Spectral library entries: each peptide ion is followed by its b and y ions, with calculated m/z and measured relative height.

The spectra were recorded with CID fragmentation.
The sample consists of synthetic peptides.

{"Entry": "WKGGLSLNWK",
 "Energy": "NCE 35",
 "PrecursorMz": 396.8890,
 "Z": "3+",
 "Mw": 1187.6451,
 "mz_values": [147.113,158.094,224.121,271.658,280.663,315.182,324.179,333.192,372.203,380.721,429.224,437.743,447.235,501.790,521.777,542.309,560.319,629.341,647.351],
 "intensity_values": [2,3,3,11,29,26,72,9,17,2,14,6,100,28,3,23,48,18,31],
 "ann": ["y1","b2 2+","y3 2+","b5 2+","y4 2+","b2","y5 2+","y2","b3","y6 2+","b4","y8 2+","y3","y9 2+","b9 2+","b5","y4","b6","y5"]}

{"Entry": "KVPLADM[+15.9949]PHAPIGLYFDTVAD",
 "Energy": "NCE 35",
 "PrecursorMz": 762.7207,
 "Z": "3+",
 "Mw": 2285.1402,
 "mz_values": [509.345,624.372,643.850,667.293,672.361,728.903,810.434,830.357,831.895,883.969,941.482,992.006,1000.462,1029.996,1041.540],
 "intensity_values": [2,2,12,5,5,40,28,9,5,19,16,40,5,9,100],
 "ann": ["b5","b6","b12 2+","y6","b13 2+","b14 2+","b15 2+","y7","y15 2+","b16 2+","b17 2+","b18 2+","y9","y19 2+","b19 2+"]}

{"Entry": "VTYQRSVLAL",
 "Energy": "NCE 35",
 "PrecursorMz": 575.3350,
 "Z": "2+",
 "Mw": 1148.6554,
 "mz_values": [201.123,203.139,316.223,329.716,364.187,368.193,393.745,415.292,417.727,474.269,475.277,492.245,502.324,509.788,525.801,648.346,658.425,735.378,786.483,834.447,947.531,949.547,1018.568,1050.594],
 "intensity_values": [7,20,10,2,2,1,2,4,5,27,47,12,5,100,10,8,33,11,17,35,51,29,8,3],
 "ann": ["b2","y2","y3","y6 2+","b3","b6 2+","y7 2+","y4","b7 2+","b8 2+","y8 2+","b4","y5","b9 2+","y9 2+","b5","y6","b6","y7","b7","b8","y8","b9","y9"]}

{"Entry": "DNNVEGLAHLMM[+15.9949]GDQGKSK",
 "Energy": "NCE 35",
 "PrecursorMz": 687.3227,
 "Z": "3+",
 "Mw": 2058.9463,
 "mz_values": [230.077,344.120,419.261,443.188,547.320,555.768,572.231,597.782,624.297,659.816,662.347,671.300,716.358,719.368,742.337,744.869,757.324,809.390,813.374,849.864,858.924,915.945,957.428],
 "intensity_values": [7,6,1,12,5,6,5,1,8,10,4,3,3,2,2,33,2,100,2,3,28,21,1],
 "ann": ["b2","b3","y4","b4","y5","y10 2+","b5","b11 2+","y11 2+","y12 2+","y6","b12 2+","y13 2+","y7","b7","y14 2+","b14 2+","y15 2+","b8","b16 2+","y16 2+","y17 2+","b18 2+"]}

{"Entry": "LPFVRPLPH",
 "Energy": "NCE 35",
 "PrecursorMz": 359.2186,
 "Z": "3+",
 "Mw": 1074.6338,
 "mz_values": [183.610,211.144,307.195,433.256,481.782],
 "intensity_values": [4,4,1,28,100],
 "ann": ["y3 2+","b2","b5 2+","y7 2+","y8 2+"]}

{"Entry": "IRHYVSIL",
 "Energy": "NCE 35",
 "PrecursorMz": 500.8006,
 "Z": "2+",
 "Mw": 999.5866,
 "mz_values": [245.186,270.192,285.661,332.218,335.195,366.208,378.711,407.251,431.286,435.253,444.259,570.315,594.350,669.383,731.409,756.415,869.499,887.510],
 "intensity_values": [10,4,3,8,11,2,50,6,3,100,53,12,2,54,7,33,16,6],
 "ann": ["y2","b2","b4 2+","y3","b5 2+","y6 2+","b6 2+","b3","y4","b7 2+","y7 2+","b4","y5","b5","y6","b6","b7","y7"]}

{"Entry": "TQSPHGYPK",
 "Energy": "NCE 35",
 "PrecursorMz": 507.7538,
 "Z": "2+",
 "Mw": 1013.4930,
 "mz_values": [230.114,244.166,276.132,301.158,304.643,317.146,349.685,386.175,393.201,407.229,414.198,434.701,457.230,464.250,551.257,601.309,608.279,698.362,771.342,785.394,868.395],
 "intensity_values": [36,11,1,5,1,11,1,2,6,7,3,2,5,15,10,11,6,36,15,100,5],
 "ann": ["b2","y2","b5 2+","y5 2+","b6 2+","b3","y6 2+","b7 2+","y7 2+","y3","b4","b8 2+","y8 2+","y4","b5","y5","b6","y6","b7","y7","b8"]}

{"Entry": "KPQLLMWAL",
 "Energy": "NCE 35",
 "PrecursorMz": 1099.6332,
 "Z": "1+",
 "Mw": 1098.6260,
 "mz_values": [467.298,580.382,711.422,746.427,874.486,897.502,968.539,971.538],
 "intensity_values": [4,14,33,2,4,86,100,7],
 "ann": ["b4","b5","b6","y6","y7","b7","b8","y8"]}

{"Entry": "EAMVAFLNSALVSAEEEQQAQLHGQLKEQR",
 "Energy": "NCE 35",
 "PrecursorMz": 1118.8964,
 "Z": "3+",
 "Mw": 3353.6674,
 "mz_values": [332.127,431.196,432.220,498.273,502.233,554.815,560.315,618.844,649.301,654.363,673.399,718.392,762.385,782.421,801.458,846.942,858.479,876.428,911.464,963.460,975.985,995.538,1011.504,1034.498,1055.020,1104.554,1108.622,1147.582,1161.096,1196.614,1236.681,1240.130,1246.650,1249.105,1277.616,1297.152,1307.718,1333.682,1341.645,1353.694,1404.719,1427.228,1435.776,1462.747,1512.281,1526.756,1563.835,1590.785,1613.320,1692.878,1919.906],
 "intensity_values": [2,2,1,2,3,2,2,2,5,2,3,5,5,3,3,3,7,5,6,5,6,5,16,9,67,30,4,8,29,22,1,39,8,6,3,100,3,2,5,83,2,100,6,86,26,3,2,1,2,1,1],
 "ann": ["b3","b4","y3","y8 2+","b5","y9 2+","y4","y10 2+","b6","y11 2+","y5","y12 2+","b7","y13 2+","y6","y14 2+","y7","b8","y15 2+","b9","y16 2+","y8","y17 2+","b10","y18 2+","y19 2+","y9","b11","y20 2+","y21 2+","y10","y22 2+","b12","b23 2+","b24 2+","y23 2+","y11","b13","b25 2+","y24 2+","b14","y25 2+","y12","y26 2+","y27 2+","b28 2+","y13","b29 2+","y29 2+","y14","b18"]}

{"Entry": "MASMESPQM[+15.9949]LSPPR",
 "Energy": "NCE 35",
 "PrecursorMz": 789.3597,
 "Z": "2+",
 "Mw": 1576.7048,
 "mz_values": [272.172,290.117,369.224,421.157,422.721,456.257,471.247,514.763,550.200,569.341,637.232,644.805,688.321,716.376,723.839,844.435,862.343,941.487,1009.379,1028.519,1122.463,1157.562,1209.495,1288.602,1306.548,1375.634,1403.600],
 "intensity_values": [5,3,100,2,2,51,1,2,14,11,11,8,21,9,5,3,4,53,7,64,31,20,90,3,2,2,2],
 "ann": ["y2","b3","y3","b4","y7 2+","y4","y8 2+","y9 2+","b5","y5","b6","y11 2+","y12 2+","y6","y13 2+","y7","b8","y8","b9","y9","b10","y10","b11","y11","b12","y12","b13"]}

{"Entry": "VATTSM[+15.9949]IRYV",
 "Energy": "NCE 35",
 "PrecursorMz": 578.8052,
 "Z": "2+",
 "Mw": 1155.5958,
 "mz_values": [171.113,272.160,281.150,373.208,392.705,437.251,438.734,443.229,460.240,493.752,520.266,529.271,550.335,607.276,697.370,720.360,784.402,876.461,885.450,986.498,1039.524,1057.535],
 "intensity_values": [3,8,30,4,3,45,15,4,3,100,72,7,44,12,21,16,42,67,31,42,6,5],
 "ann": ["b2","b3","y2","b4","y6 2+","y3","b8 2+","y7 2+","b5","y8 2+","b9 2+","y9 2+","y4","b6","y5","b7","y6","b8","y7","y8","b9","y9"]}

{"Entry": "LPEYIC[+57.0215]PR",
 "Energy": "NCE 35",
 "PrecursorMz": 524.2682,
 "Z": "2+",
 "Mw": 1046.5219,
 "mz_values": [211.144,272.172,273.147,340.187,432.202,467.726,503.250,545.286,616.334,708.350,776.365,837.392,934.445],
 "intensity_values": [3,5,1,4,12,100,5,12,3,16,1,18,3],
 "ann": ["b2","y2","y4 2+","b3","y3","y7 2+","b4","y4","b5","y5","b6","y6","y7"]}

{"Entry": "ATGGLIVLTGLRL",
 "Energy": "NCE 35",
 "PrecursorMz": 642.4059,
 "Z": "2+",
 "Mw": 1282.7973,
 "mz_values": [288.203,400.219,401.287,458.309,513.303,527.853,559.356,576.859,606.887,612.372,672.440,725.456,771.509,826.503,883.525,884.593,996.609,997.677,1111.720],
 "intensity_values": [4,5,4,19,8,3,15,100,2,11,14,8,21,9,3,15,6,3,1],
 "ann": ["y2","b5","y3","y4","b6","y10 2+","y5","b12 2+","y12 2+","b7","y6","b8","y7","b9","b10","y8","b11","y9","y11"]}